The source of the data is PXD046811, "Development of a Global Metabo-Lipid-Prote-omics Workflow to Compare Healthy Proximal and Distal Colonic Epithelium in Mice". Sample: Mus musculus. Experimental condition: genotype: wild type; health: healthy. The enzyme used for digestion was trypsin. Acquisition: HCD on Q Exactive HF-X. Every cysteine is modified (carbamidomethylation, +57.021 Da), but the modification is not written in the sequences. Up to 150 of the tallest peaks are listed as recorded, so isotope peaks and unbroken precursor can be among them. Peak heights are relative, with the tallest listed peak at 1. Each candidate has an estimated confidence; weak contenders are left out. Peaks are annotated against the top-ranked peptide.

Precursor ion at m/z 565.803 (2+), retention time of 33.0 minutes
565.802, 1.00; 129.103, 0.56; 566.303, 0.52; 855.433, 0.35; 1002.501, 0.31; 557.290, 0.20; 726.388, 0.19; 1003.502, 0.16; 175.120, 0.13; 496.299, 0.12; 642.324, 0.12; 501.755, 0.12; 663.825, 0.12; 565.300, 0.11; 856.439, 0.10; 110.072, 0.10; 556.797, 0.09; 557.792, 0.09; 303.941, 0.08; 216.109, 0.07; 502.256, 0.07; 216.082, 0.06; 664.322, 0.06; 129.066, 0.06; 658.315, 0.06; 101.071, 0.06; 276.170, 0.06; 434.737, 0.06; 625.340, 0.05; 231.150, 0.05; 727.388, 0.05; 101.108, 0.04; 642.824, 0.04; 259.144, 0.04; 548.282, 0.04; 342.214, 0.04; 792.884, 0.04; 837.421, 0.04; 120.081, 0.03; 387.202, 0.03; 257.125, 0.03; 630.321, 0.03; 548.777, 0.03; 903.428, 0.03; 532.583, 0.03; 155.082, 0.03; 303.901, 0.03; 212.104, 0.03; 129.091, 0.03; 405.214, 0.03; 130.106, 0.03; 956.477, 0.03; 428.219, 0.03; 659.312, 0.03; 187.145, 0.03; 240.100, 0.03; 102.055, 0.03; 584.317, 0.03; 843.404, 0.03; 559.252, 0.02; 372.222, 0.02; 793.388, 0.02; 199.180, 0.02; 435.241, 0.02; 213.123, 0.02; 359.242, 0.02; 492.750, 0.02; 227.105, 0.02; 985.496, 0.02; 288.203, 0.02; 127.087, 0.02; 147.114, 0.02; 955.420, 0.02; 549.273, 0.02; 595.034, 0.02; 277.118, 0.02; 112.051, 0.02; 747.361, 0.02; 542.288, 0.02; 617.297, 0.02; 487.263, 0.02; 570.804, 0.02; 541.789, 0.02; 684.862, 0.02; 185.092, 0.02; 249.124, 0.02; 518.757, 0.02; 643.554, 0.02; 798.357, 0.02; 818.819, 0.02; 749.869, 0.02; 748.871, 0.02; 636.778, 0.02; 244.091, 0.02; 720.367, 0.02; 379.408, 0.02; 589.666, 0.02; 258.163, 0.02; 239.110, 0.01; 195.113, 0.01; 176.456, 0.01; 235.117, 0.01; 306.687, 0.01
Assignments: 175.120: y1 +R; 288.203: y2 +L; 359.242: y3 +A; 496.299: y4 +H; 625.340: y5 +E; 726.388: y6 +T; 855.433: y7 +E; 428.219: y7++; 1002.501: y8 +F; 501.755: y8++; 276.170: b2 +KF; 405.214: b3 +E; 843.404: b7; 956.477: b8 +L; 342.214: y3-NH3; 837.421: y7-H2O; 492.750: y8-H2O++; 258.163: b2-H2O; 259.144: b2-NH3; 387.202: b3-H2O; 617.297: b5-H2O; 101.108: a1; 556.797: precursor-H2O++; 557.290: precursor-NH3++; 565.802: precursor++; 249.124: int FE-CO; 277.118: int FE; 102.055: imm. E; 110.072: imm. H; 120.081: imm. F; 502.256: y8++ isotope; 557.792: precursor-NH3++ isotope; 566.303: precursor++ isotope; 727.388: y6 isotope; 856.439: y7 isotope; 1003.502: y8 isotope
Proposed peptide: KFETEHALR - secure
Modifications: none | Calculated monoisotopic mass: 1129.5880 Da | Explained intensity: 61% | Bonds covered: 8 of 8 | Source protein: Keratin, type I cytoskeletal 19 (Krt19, P19001) | Taxon: Mus musculus | Measured neutral mass: 1129.591 Da | Stretches of unproven order: none